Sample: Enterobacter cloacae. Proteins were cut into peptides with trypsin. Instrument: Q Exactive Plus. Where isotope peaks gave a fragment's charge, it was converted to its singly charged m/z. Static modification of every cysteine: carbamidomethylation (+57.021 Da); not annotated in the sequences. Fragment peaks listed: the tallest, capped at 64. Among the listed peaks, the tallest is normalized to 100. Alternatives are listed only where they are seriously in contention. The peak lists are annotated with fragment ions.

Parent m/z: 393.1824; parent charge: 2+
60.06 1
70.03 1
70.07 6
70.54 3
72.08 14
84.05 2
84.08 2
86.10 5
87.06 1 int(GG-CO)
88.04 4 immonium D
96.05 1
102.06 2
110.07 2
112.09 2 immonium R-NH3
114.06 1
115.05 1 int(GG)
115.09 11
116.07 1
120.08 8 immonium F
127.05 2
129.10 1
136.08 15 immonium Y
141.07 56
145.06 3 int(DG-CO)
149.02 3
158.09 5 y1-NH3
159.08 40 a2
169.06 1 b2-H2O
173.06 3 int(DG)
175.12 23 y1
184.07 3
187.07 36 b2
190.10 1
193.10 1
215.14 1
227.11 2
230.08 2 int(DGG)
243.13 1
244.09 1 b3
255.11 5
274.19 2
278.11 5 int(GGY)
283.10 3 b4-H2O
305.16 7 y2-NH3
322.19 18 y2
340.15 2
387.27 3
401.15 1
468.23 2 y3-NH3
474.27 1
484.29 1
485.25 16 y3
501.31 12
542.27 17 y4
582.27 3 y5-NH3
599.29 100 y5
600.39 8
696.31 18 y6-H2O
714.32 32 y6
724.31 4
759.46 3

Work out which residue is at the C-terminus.
The residue is arginine (R).

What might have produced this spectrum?
ADGGYFR - 99%

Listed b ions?
b2 and b3.